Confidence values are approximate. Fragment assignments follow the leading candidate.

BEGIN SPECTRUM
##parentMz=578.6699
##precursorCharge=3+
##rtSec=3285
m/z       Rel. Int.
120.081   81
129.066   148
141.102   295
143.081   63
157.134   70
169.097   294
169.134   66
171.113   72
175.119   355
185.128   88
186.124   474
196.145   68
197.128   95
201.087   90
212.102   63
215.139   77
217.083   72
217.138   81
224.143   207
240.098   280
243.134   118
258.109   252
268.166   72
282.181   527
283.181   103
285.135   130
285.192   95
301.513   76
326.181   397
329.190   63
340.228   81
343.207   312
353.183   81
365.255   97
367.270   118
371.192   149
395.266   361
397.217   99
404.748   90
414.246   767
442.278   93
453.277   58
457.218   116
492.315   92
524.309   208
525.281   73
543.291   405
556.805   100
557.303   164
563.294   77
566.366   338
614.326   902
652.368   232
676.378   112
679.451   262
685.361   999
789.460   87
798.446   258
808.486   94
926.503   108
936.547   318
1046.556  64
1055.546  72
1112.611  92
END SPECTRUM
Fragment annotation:
y1 175.119
y3 343.207
y4 414.246
y5 543.291
y6 614.326
y7 685.361
y8 798.446
y9 926.503
y10 1055.546
b1 186.124
b2 285.192
b4 453.277
b5 566.366
b6 679.451
b6^2 340.228
b7 808.486
b7^2 404.748
b8 936.547
y3-NH3 326.181
y4-NH3 397.217
y5-H2O 525.281
b2-NH3 268.166
b12-NH3^2 652.368
int. PA-CO 141.102
int. AA 143.081
int. AL-CO 157.134
int. PA 169.097
int. VP-CO 169.134
int. AL 185.128
int. VP 197.128
int. AE 201.087
int. IE-CO 215.139
int. EQ-H2O 240.098
int. IE 243.134
int. EQ 258.109
int. PAL 282.181
int. IEQ-H2O 353.183
int. IEQ 371.192
int. PALI 395.266
int. PALIE 524.309
Suggested sequence: (+57.02)-KVPALIEQLAAEAPAR (45%); alternatively K(+57.02)VPALIEQLAAEAPAR (40%)
Observed mass: 1732.988 Da

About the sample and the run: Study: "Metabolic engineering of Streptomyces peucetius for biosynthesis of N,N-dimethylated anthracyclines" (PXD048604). The sample comes from Streptomyces peucetius subsp. caesius. Proteins were proteolysed with trypsin. The measurements used Q Exactive HF as the mass spectrometer and HCD for fragmentation.